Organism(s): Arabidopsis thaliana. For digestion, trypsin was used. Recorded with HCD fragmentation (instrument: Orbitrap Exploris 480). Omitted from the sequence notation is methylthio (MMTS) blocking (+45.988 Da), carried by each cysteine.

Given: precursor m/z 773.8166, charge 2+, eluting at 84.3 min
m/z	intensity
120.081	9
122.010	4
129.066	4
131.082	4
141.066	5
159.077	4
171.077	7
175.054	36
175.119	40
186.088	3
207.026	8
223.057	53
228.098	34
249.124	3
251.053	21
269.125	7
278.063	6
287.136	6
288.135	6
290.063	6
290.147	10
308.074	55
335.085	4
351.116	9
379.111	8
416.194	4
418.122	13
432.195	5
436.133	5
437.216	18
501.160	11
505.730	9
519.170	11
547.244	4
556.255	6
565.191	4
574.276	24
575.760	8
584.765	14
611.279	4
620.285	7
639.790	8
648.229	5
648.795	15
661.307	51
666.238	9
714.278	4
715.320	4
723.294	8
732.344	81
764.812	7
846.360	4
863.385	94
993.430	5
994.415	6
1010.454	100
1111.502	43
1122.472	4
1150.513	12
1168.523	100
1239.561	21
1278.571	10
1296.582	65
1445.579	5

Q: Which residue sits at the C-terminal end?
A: Residue: arginine (R).

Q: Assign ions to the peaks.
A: 1010.454 [y8] | 1168.523 [y10] | 863.385 [y7] | 732.344 [y6] | 1296.582 [y12] | 308.074 [b3] | 223.057 [a2] | 661.307 [y5] | 1111.502 [y9] | 175.119 [y1] | 574.276 [y4] | 251.053 [b2] | 1239.561 [y11] | 437.216 [y3] | 648.795 [y12(2+)] | 584.765 [y10(2+)] | 418.122 [b5-H2O] | 1150.513 [y10-H2O] | 519.170 [b6-H2O] | 290.147 [y2] | 1278.571 [y12-H2O] | 120.081 [F immonium] | 505.730 [y8(2+)] | 351.116 [a4] | 666.238 [b7-H2O] | 723.294 [y13(2+)] | 379.111 [b4] | 639.790 [y12-H2O(2+)] | 207.026 [CG internal] | 575.760 [y10-H2O(2+)] | 764.812 [precursor-H2O(2+)] | 620.285 [y11(2+)] | 556.255 [y9(2+)] | 290.063 [b3-H2O] | 287.136 [GAGT internal] | 278.063 [CGA internal] | 1445.579 [y13] | 993.430 [y8-NH3] | 141.066 [GT-H2O internal] | 432.195 [y7(2+)] | 436.133 [b5] | 547.244 [y9-H2O(2+)] | 129.066 [GA internal] | 846.360 [y7-NH3] | 131.082 [GT-CO internal] | 159.077 [GT internal] | 335.085 [CGAG internal] | 715.320 [y6-NH3] | 611.279 [y11-H2O(2+)] | 249.124 [TF internal] | 186.088 [GAG internal]

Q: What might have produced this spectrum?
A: TCGAGTFMASHFDR - 0.99

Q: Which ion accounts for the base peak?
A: At m/z 1010.454: y8, corresponding to the last 8 residues (FMASHFDR), charge 1+.